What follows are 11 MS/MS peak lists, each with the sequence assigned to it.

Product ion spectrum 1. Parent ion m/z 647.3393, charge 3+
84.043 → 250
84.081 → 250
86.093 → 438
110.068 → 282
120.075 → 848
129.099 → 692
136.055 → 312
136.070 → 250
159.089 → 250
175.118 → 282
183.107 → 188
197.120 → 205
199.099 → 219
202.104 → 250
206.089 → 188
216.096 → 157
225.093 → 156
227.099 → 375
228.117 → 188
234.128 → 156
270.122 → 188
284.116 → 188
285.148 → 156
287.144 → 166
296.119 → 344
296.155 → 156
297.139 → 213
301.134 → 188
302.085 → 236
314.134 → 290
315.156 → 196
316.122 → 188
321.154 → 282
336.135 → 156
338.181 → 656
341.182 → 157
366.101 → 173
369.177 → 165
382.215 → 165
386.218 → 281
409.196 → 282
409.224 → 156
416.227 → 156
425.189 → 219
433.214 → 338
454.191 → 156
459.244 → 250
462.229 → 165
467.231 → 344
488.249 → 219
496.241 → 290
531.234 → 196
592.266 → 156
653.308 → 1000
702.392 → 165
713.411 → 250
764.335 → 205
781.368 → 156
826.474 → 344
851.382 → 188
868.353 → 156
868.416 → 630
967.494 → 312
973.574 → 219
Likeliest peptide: IKPESLSAFVSQWEYR
Confidence in the match: 0.90
PTMs: none
Explained intensity: 27%
Ions assigned: {"imm(K-NH3)": 84.081, "imm(W)": 159.089, "y1": 175.118, "y2-NH3": 321.154, "y2": 338.181, "y3": 467.231, "y4": 653.308, "y5-NH3": 764.335, "y5": 781.368, "b8": 826.474, "y6-NH3": 851.382, "y6": 868.416}

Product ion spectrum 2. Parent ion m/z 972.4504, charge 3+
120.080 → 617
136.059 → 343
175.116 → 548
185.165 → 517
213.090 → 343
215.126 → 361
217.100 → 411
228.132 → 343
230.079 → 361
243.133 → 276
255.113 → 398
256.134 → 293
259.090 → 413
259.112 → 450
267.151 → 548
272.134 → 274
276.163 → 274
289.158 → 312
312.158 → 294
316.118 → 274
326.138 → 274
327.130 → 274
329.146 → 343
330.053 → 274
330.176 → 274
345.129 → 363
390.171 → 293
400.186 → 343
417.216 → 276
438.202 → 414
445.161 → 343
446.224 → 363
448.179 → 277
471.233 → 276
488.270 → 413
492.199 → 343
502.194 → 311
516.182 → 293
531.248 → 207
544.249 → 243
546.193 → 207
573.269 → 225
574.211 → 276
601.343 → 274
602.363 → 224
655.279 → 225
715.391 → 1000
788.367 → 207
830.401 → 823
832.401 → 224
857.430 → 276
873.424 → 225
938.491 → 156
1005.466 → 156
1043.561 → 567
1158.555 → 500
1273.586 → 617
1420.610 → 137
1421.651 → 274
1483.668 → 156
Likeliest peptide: VLEEEGFSAADTVFFDDNVDNIAGANR
Confidence in the match: 0.90
PTMs: none
Explained intensity: 33%
Protein match: Phosphatase (yihX, A6TG75)
Residues: 150-176
Taxon: Klebsiella pneumoniae
Ions assigned: {"imm(F)": 120.080, "y1": 175.116, "a2": 185.165, "y2-NH3": 272.134, "y2": 289.158, "int(DNV)": 329.146, "y4-NH3": 400.186, "y4": 417.216, "y5-NH3": 471.233, "y6": 601.343, "y7": 715.391, "y8": 830.401, "y11": 1158.555, "y12": 1273.586}

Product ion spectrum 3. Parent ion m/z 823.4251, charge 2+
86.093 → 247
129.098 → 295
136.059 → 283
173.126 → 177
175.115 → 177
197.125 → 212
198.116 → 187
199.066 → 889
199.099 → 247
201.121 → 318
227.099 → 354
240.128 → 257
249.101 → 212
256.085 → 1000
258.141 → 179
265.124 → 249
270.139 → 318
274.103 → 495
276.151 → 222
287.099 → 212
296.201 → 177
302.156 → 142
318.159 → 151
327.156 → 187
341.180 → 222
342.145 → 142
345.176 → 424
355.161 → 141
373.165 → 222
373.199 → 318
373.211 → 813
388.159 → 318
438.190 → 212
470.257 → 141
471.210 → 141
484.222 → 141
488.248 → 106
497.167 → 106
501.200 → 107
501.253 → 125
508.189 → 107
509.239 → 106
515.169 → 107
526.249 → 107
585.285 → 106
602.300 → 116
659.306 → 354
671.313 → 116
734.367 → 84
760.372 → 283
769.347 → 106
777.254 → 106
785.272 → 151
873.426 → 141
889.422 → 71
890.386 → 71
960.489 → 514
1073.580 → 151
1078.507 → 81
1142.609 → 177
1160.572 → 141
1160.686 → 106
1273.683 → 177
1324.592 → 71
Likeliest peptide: DTGVLSLSLTGNDPEK
Confidence in the match: 0.90
PTMs: none
Explained intensity: 27%
Ions assigned: {"imm(L/I)": 86.093, "y2-H2O": 258.141, "b3": 274.103, "y2": 276.151, "int(GND)": 287.099, "a4": 345.176, "b4-H2O": 355.161, "b4": 373.165, "y3": 373.211, "y4-NH3": 471.210, "y6": 659.306, "y8": 873.426, "y11": 1160.572, "y12": 1273.683}

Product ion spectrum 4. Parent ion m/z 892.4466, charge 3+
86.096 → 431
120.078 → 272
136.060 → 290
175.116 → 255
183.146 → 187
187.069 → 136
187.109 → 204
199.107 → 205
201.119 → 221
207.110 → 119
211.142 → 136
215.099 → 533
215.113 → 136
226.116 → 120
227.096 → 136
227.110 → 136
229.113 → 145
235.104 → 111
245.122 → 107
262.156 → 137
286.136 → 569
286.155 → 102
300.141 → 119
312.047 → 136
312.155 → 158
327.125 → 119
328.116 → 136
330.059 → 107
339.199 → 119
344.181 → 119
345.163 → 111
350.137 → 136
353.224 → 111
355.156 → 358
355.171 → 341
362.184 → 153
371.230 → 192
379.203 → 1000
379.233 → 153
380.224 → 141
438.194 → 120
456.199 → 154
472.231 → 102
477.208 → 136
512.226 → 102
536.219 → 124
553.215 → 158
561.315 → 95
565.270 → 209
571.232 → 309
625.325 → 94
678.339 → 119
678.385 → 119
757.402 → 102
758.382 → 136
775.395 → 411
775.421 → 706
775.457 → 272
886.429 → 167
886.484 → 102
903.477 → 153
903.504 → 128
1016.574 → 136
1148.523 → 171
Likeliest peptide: VDALPEQTDVESFDLLQPLADGFR
Confidence in the match: 0.90
PTMs: none
Explained intensity: 54%
Protein match: Catalase-peroxidase (katG, A6T9H9)
Residues: 557-580
Taxon: Klebsiella pneumoniae
Ions assigned: {"imm(L/I)": 86.096, "imm(F)": 120.078, "y1": 175.116, "int(LP-CO)": 183.146, "int(DA)": 187.069, "a2": 187.109, "int(SF-CO)": 207.110, "int(LP)": 211.142, "b2": 215.099, "int(QP)": 226.116, "int(SF)": 235.104, "b3": 286.136, "int(LQP)": 339.199, "int(PEQ)": 355.156, "y3-NH3": 362.184, "y3": 379.203, "y4-NH3": 477.208, "y5": 565.270, "int(PEQTD)": 571.232, "b6": 625.325, "y6": 678.339, "y7-H2O": 757.402, "y7-NH3": 758.382, "y7": 775.421, "p-H2O^3+": 886.429, "y8": 903.477}

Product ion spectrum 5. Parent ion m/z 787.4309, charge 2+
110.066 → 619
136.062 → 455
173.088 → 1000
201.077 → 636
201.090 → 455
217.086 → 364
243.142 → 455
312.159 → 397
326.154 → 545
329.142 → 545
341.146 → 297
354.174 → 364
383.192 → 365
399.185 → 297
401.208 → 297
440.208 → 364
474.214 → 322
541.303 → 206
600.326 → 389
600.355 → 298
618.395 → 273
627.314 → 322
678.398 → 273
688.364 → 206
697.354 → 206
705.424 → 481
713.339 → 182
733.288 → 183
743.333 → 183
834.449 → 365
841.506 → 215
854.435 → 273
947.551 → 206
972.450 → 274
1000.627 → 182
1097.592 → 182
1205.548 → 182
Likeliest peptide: AEQINALESVTIASK
Confidence in the match: 0.90
PTMs: none
Explained intensity: 23%
Protein match: Large ribosomal subunit protein bL9 (rplI, A6THB4)
Residues: 69-83
Taxon: Klebsiella pneumoniae
Ions assigned: {"b2": 201.090, "b3": 329.142, "y6": 618.395, "b6": 627.314, "y13-H2O^2+": 678.398, "y7": 705.424, "y8": 834.449, "y9": 947.551}

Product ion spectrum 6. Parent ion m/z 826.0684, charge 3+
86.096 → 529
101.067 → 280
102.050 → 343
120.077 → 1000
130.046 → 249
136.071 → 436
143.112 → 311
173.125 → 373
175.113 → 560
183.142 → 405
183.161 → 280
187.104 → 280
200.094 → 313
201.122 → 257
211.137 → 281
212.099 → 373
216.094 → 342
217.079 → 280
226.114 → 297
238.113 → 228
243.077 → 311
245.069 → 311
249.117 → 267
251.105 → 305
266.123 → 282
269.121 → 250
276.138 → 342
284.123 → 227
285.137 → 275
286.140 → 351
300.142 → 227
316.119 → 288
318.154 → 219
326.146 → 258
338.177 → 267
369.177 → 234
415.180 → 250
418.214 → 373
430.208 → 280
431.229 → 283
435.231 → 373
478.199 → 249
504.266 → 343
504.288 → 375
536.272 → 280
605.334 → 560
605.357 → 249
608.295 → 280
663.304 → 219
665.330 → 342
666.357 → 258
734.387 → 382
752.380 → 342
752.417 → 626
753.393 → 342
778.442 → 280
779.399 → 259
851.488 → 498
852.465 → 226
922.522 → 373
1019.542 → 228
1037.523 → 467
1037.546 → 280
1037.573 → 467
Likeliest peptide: AGFATSQQAYDEAVDAVFTSLER
Confidence in the match: 0.90
PTMs: none
Explained intensity: 16%
Ions assigned: {"imm(L/I)": 86.096, "b3": 276.138, "b5-H2O": 430.208, "y4": 504.288, "y5": 605.334, "b7": 663.304, "y6-H2O": 734.387, "y6": 752.380, "y9": 1037.523}

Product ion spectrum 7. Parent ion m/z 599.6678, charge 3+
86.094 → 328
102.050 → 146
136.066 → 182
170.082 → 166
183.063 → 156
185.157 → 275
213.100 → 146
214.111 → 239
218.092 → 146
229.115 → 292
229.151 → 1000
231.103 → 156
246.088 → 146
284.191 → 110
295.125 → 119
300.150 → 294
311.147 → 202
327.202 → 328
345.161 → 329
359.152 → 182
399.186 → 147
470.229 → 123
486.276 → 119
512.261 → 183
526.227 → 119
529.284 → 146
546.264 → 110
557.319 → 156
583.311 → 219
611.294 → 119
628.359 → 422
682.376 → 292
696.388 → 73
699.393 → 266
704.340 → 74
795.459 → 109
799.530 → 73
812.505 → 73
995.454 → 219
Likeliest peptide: IVNMVALAVVEAQTEPL
Confidence in the match: 0.90
PTMs: none
Explained intensity: 33%
Ions assigned: {"imm(L/I)": 86.094, "y2": 229.151, "b3": 327.202, "int(VNM)": 345.161, "b5": 557.319, "b6": 628.359, "b8-NH3": 795.459}

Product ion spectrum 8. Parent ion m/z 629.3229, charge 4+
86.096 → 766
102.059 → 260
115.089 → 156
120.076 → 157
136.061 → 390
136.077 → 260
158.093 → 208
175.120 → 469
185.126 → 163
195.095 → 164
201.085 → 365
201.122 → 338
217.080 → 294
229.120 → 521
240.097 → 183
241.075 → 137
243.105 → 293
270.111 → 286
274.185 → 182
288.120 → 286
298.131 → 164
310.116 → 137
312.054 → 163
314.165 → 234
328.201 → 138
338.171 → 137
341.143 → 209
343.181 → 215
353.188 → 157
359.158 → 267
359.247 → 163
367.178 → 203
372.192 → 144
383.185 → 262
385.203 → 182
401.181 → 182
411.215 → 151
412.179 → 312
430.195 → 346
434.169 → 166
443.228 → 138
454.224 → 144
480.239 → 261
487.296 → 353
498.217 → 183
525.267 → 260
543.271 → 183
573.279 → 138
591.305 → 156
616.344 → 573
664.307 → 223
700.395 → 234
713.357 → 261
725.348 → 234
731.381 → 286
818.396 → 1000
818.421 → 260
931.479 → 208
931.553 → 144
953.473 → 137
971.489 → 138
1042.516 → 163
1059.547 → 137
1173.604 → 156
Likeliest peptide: AASEAIAEVEVISANQLSDEQLAR
Confidence in the match: 0.99
PTMs: none
Explained intensity: 53%
Protein match: ATP synthase subunit delta (atpH, A6TG39)
Residues: 101-124
Taxon: Klebsiella pneumoniae
Ions assigned: {"imm(L/I)": 86.096, "y1-NH3": 158.093, "y1": 175.120, "int(IS)": 201.122, "int(EV)": 229.120, "int(ASE-H2O)": 270.111, "int(ASE)": 288.120, "b4-H2O": 341.143, "b4": 359.158, "y3": 359.247, "int(SANQ)": 401.181, "b5-H2O": 412.179, "b5": 430.195, "int(NQLS)": 443.228, "y4": 487.296, "b6-H2O": 525.267, "b6": 543.271, "y5": 616.344, "y6-H2O": 713.357, "b8-H2O": 725.348, "y6": 731.381, "y7": 818.396, "y8": 931.479, "b10-H2O": 953.473, "y9-NH3": 1042.516, "y9": 1059.547, "y10": 1173.604}

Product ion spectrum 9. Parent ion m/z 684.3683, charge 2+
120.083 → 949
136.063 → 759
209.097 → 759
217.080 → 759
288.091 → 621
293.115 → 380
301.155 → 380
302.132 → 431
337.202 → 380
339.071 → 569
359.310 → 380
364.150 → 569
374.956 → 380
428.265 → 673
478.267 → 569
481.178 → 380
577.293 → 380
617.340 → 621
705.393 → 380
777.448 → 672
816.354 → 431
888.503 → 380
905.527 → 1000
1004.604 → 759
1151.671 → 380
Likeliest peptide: SEFVTVARPYAK
Confidence in the match: 0.90
PTMs: none
Explained intensity: 51%
Protein match: ATP synthase subunit delta (atpH, A6TG39)
Residues: 2-13
Taxon: Klebsiella pneumoniae
Ions assigned: {"imm(F)": 120.083, "b2": 217.080, "b3": 364.150, "int(TVAR)": 428.265, "y4": 478.267, "y5-NH3": 617.340, "y6": 705.393, "y8-NH3": 888.503, "y8": 905.527, "y9": 1004.604, "y10": 1151.671}

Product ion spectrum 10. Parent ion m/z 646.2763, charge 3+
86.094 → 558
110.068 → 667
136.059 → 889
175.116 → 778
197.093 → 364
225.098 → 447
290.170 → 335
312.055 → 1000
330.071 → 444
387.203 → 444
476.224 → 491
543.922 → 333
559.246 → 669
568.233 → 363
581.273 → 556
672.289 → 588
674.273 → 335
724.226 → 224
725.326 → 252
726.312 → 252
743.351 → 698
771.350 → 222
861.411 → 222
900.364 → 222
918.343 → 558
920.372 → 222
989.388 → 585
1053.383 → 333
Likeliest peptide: HSLSSC[Carbamidomethyl]VIAEDDGDM[Oxidation]ER
Confidence in the match: 0.90
PTMs: carbamidomethylation on C6 and oxidation on M15
Explained intensity: 41%
Ions assigned: {"imm(L/I)": 86.094, "y1": 175.116, "b2": 225.098, "y5-CH4SO": 559.246, "b6": 672.289, "y6-CH4SO": 674.273, "a7": 743.351, "b7": 771.350, "y16^2+": 900.364, "y8-CH4SO": 918.343, "y9": 1053.383}

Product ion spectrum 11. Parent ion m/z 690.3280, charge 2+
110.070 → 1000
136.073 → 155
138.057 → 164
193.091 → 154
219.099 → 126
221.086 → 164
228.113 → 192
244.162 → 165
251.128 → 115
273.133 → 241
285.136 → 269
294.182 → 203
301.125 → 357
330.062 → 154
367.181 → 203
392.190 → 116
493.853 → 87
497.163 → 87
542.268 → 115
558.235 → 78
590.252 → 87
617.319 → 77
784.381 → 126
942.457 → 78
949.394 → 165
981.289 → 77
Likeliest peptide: HYDIYAGEHFK
Confidence in the match: 0.90
PTMs: none
Explained intensity: 49%
Ions assigned: {"imm(H)": 110.070, "a2": 273.133, "int(HF)": 285.136, "y2": 294.182, "b2": 301.125, "y4-H2O": 542.268, "b8": 949.394}

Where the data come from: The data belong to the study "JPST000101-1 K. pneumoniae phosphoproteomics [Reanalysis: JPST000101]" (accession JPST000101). The sample material stems from Klebsiella pneumoniae. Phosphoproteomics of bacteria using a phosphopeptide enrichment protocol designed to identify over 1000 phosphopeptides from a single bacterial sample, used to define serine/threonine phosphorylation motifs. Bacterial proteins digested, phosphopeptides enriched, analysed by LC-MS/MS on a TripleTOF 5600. Digested with trypsin. The mass spectrometer used for acquisition was TripleTOF 5600.